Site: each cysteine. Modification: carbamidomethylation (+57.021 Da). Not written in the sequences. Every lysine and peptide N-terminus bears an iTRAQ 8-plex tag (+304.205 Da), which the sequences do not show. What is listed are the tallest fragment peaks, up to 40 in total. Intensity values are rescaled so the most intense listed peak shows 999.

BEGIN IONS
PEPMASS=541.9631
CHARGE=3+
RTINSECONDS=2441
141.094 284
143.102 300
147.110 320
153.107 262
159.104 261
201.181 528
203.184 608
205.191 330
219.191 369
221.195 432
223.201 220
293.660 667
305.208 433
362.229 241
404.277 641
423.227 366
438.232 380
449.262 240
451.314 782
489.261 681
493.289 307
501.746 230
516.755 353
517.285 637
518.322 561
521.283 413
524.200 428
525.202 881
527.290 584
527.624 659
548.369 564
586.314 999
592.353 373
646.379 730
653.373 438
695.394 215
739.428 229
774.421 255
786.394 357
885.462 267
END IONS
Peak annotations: 451.314 (y1 +K), 548.369 (y2 +P), 786.394 (y4 +AE[+37.9469]), 885.462 (y5 +V), 493.289 (b2 +TS), 592.353 (b3 +V), 739.428 (b4 +F)
Candidate: TSVFVAEPK + a calcium ion in place of two protons (+37.947 Da) (site open)
Probability correct: 90%
Alternative assignments: none in contention
Neutral mass: 1622.867 Da

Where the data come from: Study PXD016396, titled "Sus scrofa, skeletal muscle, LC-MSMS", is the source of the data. Taxonomy: Sus scrofa domesticus. Weaned piglets were fed a control diet (1.31% lysine), a lysine-deficient diet (0.83%), or a lysine-deficient diet followed by rescue with the control level, to test whether satellite cells and the mTORC1 pathway mediate lysine-driven muscle growth. Longissimus dorsi muscle from day 28 was analysed by 8-plex iTRAQ proteomics, with the three diet groups multiplexed in each run. Sample conditions: run type: fraction series; strain: Duroc x Landrace x Large White crossbred; material: longissimus dorsi skeletal muscle; multiplexed diets: control (1.31% lysine), lysine deficiency (0.83% lysine), lysine rescue, pooled reference; fraction: 14. Protease for the digest: trypsin. Acquisition: HCD on Orbitrap Fusion.